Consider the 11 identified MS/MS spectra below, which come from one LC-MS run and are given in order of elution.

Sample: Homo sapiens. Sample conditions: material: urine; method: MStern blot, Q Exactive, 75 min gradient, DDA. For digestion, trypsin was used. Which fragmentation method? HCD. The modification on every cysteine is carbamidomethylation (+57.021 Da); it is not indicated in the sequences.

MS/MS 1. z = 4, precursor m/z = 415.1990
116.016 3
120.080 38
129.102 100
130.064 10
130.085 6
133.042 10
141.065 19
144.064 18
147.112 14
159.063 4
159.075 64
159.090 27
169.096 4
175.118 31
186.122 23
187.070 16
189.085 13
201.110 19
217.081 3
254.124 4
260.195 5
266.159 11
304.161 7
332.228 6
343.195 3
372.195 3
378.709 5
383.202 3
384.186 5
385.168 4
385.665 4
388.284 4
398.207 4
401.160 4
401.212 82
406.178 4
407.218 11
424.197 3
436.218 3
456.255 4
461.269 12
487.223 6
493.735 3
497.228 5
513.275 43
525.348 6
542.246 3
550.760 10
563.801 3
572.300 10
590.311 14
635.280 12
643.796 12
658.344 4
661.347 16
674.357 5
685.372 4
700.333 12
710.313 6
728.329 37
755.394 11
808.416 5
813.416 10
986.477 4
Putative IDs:
#1 DAGKWNDDACHKLK (99%)
Species: Homo sapiens
Fragment annotation: y1-H2O+ 129.102; y1-NH3+ 130.085; Imm-C(cam) 133.042; y1+ 147.112; a2+ 159.075; Imm-W 159.090; b2+ 187.070; y2+ 260.195; y5++ 343.195; y6++ 378.709; b7-H2O++ 385.168; b7-NH3++ 385.665; y3+ 388.284; y7++ 436.218; y8++ 493.735; int(ACHK) 497.228; y4+ 525.348; y9-NH3++ 542.246; y9++ 550.760; y10-NH3++ 635.280; y10++ 643.796; y5+ 685.372; y8+ 986.477

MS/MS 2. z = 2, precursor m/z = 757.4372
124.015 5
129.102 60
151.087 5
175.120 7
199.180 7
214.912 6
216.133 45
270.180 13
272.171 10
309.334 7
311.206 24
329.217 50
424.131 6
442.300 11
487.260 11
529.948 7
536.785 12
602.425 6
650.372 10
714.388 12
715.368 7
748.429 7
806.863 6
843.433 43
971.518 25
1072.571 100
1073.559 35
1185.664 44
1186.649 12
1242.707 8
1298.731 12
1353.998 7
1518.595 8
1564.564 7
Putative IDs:
#1 SKIITKENISQPR (99%)
Species: Homo sapiens
Fragment annotation: y1+ 175.120; b2+ 216.133; y2+ 272.171; b3-H2O+ 311.206; b3+ 329.217; b4+ 442.300; y4+ 487.260; y9++ 536.785; y6+ 714.388; precursor-H2O++ 748.429; y7+ 843.433; y8+ 971.518; y9+ 1072.571; y10+ 1185.664; b11+ 1242.707; y11+ 1298.731

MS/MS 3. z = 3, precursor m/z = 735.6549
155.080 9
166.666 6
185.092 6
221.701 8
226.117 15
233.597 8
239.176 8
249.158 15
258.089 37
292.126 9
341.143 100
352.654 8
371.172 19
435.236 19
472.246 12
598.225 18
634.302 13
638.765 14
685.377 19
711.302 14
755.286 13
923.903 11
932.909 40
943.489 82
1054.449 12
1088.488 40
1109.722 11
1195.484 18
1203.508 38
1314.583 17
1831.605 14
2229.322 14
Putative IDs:
#1 PGADPCLYQN(deam)GGCEHICKK (99%)
Species: Homo sapiens
Fragment annotation: b2+ 155.080; b3+ 226.117; int(PC) 258.089; int(YQ) 292.126; b4+ 341.143; int(PCL) 371.172; y3+ 435.236; b6+ 598.225; y5+ 685.377; b7+ 711.302; y15-H2O++ 923.903; y15++ 932.909; y18++ 1054.449; y9+ 1088.488; y10+ 1203.508

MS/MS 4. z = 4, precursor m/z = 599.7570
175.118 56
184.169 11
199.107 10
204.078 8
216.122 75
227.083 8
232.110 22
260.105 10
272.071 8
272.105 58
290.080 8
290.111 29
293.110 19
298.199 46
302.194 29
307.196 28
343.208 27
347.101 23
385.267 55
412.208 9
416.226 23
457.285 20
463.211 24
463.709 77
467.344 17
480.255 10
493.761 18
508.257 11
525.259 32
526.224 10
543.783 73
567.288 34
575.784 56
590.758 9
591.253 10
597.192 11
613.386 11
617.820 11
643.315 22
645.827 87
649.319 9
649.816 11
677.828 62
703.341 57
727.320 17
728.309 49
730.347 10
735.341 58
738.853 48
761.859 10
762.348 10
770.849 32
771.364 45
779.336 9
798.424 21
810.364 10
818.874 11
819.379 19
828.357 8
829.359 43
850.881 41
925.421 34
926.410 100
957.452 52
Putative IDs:
#1 GSYECVCADGFTSM(ox)SDRPGKR (99%)
Species: Homo sapiens
Fragment annotation: y1+ 175.118; b3-H2O+ 290.111; y5++ 307.196; y3-NH3+ 343.208; int(CAD) 347.101; y4+ 457.285; y9++ 525.259; y10-CH4SO++ 543.783; y10++ 575.784; b5+ 597.192; y5+ 613.386; y12-CH4SO++ 645.827; y11++ 649.319; y11++ isotope 649.816; y12++ 677.828; y13-CH4SO++ 703.341; y13++ 735.341; y14-H2O++ 761.859; y14-NH3++ 762.348; y7-NH3+ 798.424; y15-CH4SO++ 818.874; y15-CH4SO++ isotope 819.379; y15++ 850.881

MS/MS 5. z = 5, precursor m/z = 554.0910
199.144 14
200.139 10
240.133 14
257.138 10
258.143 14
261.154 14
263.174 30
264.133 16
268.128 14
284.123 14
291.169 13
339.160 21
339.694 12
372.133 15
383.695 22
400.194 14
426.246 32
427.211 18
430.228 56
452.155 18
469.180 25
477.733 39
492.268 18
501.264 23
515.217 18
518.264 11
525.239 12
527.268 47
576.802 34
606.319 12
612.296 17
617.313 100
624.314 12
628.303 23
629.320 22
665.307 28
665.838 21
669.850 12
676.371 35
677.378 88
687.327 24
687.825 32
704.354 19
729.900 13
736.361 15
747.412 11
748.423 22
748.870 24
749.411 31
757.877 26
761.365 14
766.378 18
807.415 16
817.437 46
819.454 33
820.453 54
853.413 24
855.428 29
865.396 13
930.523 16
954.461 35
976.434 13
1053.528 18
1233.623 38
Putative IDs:
#1 YSKNILDRQDPPSVVVTSHQAPGEK picked at isotope +1 (90%)
Species: Homo sapiens
Fragment annotation: int(VV) 199.144; y2-H2O+ 258.143; int(PGE) 284.123; y7++ 383.695; int(DRQ) 400.194; y8++ 427.211; y4+ 430.228; y9++ 477.733; y5+ 501.264; int(DRQD) 515.217; y10-H2O++ 518.264; y10++ 527.268; y11++ 576.802; b5+ 606.319; y6-NH3+ 612.296; b10++ 617.313; y6+ 629.320; b11++ 665.838; y13++ 669.850; b13-H2O++ 748.870; b13++ 757.877; y7+ 766.378; b14++ 807.415; y8+ 853.413; y9+ 954.461; y10+ 1053.528; b10+ 1233.623

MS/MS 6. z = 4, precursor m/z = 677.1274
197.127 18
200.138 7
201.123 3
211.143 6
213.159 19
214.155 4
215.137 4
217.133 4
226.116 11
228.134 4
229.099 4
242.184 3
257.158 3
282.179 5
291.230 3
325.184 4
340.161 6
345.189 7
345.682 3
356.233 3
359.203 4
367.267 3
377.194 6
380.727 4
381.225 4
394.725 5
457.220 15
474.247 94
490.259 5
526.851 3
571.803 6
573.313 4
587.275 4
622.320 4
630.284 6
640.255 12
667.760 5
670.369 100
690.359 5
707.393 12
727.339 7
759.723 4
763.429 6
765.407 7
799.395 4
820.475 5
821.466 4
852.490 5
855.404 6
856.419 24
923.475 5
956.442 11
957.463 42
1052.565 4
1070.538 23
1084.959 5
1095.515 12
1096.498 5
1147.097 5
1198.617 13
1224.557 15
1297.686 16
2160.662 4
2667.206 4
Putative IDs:
#1 VLAKPQNTAEVQKVQLTGEPVPMAR picked at isotope +1 (90%)
Species: Homo sapiens
Fragment annotation: int(PV) 197.127; int(AK) 200.138; b2+ 213.159; int(LT) 215.137; int(PQ) 226.116; int(VQ) 228.134; int(PM) 229.099; int(QK) 257.158; int(PQN) 340.161; y3+ 377.194; y4-NH3+ 457.220; y4+ 474.247; y5+ 573.313; y6+ 670.369; b8+ 852.490; b10+ 1052.565; y21++ 1147.097; y11+ 1198.617; y12+ 1297.686

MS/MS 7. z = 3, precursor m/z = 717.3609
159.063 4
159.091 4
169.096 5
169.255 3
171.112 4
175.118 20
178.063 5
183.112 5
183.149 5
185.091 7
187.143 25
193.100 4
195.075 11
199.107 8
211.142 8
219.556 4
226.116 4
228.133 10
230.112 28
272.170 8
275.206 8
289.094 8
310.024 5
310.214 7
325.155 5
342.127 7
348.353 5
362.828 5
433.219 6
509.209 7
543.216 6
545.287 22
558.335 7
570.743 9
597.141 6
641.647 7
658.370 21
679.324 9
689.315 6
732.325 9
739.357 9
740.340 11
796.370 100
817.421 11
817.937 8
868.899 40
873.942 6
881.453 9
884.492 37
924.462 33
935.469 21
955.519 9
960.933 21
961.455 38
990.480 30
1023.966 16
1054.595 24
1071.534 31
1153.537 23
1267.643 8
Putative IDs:
#1 INCQGKTYLFKGSQYWR picked at isotope +1 (90%)
Species: Homo sapiens
Fragment annotation: Imm-W 159.091; y1+ 175.118; b2+ 228.133; y16+++ 679.324; y5+ 739.357; y6+ 796.370; y13++ 817.421; y14++ 881.453; y7+ 924.462; y15++ 961.455; y8+ 1071.534

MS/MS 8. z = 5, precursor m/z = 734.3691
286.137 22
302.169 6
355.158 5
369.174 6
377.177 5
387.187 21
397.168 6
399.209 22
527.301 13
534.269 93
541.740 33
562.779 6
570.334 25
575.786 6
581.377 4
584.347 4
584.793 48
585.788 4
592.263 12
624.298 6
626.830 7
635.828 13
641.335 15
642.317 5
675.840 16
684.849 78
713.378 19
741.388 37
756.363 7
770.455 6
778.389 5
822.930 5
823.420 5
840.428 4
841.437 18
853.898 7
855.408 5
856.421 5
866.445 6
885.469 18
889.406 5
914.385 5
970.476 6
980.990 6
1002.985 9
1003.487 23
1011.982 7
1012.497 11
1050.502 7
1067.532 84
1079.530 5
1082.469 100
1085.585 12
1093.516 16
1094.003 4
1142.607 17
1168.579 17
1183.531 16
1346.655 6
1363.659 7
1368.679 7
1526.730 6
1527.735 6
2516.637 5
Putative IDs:
#1 AGVETTTPSKQSNNKYAASSYLSLTPEQWKSHR picked at isotope +1 (90%)
Species: Homo sapiens
Fragment annotation: int(GVE) 286.137; int(SLT) 302.169; int(PEQ) 355.158; int(GVET) 387.187; y3+ 399.209; y4+ 527.301; y8++ 534.269; y9-H2O++ 575.786; y9++ 584.793; y10++ 641.335; int(PSKQSN) 642.317; y11-H2O++ 675.840; y11++ 684.849; y5+ 713.378; y12++ 741.388; int(PEQWKS) 756.363; y13++ 822.930; y6-H2O+ 823.420; y6+ 841.437; y22+++ 856.421; y14++ 866.445; y7+ 970.476; y17++ 980.990; b20-H2O++ 1002.985; b20-H2O++ isotope 1003.487; b20++ 1011.982; y8-NH3+ 1050.502; y8+ 1067.532; b21++ 1093.516; y9+ 1168.579; b15-NH3+ 1526.730; b15-NH3+ isotope 1527.735

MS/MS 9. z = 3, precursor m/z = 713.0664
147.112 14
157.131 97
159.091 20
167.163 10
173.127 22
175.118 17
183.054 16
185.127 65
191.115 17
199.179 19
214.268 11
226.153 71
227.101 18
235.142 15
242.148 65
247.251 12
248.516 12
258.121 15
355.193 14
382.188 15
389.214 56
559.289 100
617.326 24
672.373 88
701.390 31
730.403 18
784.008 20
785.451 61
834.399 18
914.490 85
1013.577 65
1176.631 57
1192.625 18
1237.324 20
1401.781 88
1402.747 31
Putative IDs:
#1 AILQFYPKYVELINQAAR (99%)
Species: Homo sapiens
Fragment annotation: a2+ 157.131; y1+ 175.118; b2+ 185.127; int(PK) 226.153; int(LQ) 242.148; int(LQF) 389.214; y5+ 559.289; int(PKYVE) 617.326; y6+ 672.373; y12++ 701.390; int(PKYVEL) 730.403; y7+ 785.451; y8+ 914.490; y9+ 1013.577; y10+ 1176.631; y12+ 1401.781

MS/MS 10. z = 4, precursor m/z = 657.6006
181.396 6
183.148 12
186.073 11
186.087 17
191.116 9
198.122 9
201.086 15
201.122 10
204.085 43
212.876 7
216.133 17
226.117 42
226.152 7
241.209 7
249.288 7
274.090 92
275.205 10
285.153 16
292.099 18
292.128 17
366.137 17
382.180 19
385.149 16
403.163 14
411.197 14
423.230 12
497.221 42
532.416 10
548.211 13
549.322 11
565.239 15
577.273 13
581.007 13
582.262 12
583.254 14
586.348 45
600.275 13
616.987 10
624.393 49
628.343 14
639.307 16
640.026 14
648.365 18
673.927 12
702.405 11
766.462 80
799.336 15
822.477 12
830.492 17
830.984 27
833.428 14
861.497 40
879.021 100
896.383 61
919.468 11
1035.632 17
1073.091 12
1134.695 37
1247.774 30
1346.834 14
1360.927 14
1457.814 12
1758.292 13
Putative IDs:
#1 QGFSYQCPQGQVIVAVRSIFSKK (90%)
Species: Homo sapiens
Fragment annotation: b2+ 186.087; y2+ 275.205; int(GQV) 285.153; int(GFS) 292.128; b4-NH3+ 403.163; int(PQGQ) 411.197; b5-H2O+ 565.239; b5+ 583.254; y16+++ 586.348; y11++ 624.393; y12++ 673.927; y14++ 766.462; y15++ 830.492; y16++ 879.021; y9+ 1035.632; y10+ 1134.695; y11+ 1247.774; y12+ 1346.834

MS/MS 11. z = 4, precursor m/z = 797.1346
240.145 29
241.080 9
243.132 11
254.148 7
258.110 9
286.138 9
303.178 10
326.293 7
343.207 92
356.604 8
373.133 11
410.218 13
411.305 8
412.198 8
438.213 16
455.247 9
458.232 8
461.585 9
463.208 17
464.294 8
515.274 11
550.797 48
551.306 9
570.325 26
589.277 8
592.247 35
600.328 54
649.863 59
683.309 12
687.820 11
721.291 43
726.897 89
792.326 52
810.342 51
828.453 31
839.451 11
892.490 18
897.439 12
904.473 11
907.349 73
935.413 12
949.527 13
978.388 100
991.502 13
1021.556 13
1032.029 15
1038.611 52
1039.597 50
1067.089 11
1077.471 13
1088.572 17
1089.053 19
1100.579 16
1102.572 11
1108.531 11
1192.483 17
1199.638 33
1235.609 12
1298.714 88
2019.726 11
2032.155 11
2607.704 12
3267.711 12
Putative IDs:
#1 GTELQHLLHAVVPGPWQEDVADAEECAGR picked at isotope +1 (90%)
Fragment annotation: int(EL) 243.132; int(VPG) 254.148; int(QE) 258.110; int(DVA) 286.138; y3+ 303.178; int(QED) 373.133; int(PWQ) 412.198; int(PGPW) 438.213; y4+ 463.208; b9++ 515.274; b10++ 550.797; y5+ 592.247; b11++ 600.328; b12++ 649.863; y6+ 721.291; b14++ 726.897; y7+ 792.326; b8+ 892.490; y8+ 907.349; y9+ 978.388; y10+ 1077.471; b10+ 1100.579; y11+ 1192.483; b11+ 1199.638; b12+ 1298.714